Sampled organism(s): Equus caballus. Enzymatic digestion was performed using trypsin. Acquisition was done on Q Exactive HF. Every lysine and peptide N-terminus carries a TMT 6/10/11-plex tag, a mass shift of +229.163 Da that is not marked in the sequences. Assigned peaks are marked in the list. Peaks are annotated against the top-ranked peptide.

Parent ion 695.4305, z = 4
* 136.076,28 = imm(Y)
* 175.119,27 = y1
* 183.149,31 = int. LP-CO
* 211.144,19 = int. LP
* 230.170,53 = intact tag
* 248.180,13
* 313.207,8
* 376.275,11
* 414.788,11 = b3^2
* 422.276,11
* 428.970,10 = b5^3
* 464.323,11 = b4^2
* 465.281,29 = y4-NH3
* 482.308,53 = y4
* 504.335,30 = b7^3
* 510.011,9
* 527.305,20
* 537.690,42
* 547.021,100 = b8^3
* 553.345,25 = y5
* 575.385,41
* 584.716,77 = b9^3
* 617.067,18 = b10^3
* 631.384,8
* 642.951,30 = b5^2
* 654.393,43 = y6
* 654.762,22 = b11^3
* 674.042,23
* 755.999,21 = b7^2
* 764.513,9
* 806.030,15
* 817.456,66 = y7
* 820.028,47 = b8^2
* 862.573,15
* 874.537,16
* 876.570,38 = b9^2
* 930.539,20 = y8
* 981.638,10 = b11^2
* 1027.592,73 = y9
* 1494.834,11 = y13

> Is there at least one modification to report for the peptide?
No.

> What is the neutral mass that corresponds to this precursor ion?
First m/z − 1.00728, then × 4: 2777.693 Da.

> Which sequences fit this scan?
KQLVKPEQLPIYTAPPLR
Assignment confidence: 0.99